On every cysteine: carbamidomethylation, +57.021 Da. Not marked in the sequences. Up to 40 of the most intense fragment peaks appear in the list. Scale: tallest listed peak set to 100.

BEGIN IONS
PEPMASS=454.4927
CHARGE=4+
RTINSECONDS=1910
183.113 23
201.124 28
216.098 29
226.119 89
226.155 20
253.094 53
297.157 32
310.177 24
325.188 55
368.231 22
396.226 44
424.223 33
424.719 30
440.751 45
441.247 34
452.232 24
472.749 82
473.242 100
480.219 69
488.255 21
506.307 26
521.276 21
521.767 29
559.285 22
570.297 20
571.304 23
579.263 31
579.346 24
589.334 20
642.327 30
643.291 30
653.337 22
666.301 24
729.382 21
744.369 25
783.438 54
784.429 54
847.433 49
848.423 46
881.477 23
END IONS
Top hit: APQVYTIPPPKEQM(+15.99)AK as its M+1 isotope 70%; or APQVYTIPPPKEQ(+0.98)M(+15.99)AK 10%
Deamidation and a 13C precursor both add about 1 Da.
Observed mass: 1813.942 Da (M+1 peak)
Labelled peaks (best match): y(7) (847.433) | y(7)^2+ (424.223) | y(8)^2+ (472.749) | y(9)^2+ (521.276) | b(3) (297.157) | b(4) (396.226) | b(5) (559.285) | y(2)-NH3 (201.124) | y(7)-CH4SO (783.438) | y(8)-CH4SO^2+ (440.751) | b(6)-H2O (642.327) | a(4) (368.231) | int(PQV) (325.188) | int(PQVY) (488.255)

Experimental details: Protein digestion was performed with trypsin. Spectra from Q Exactive, fragmentation method HCD.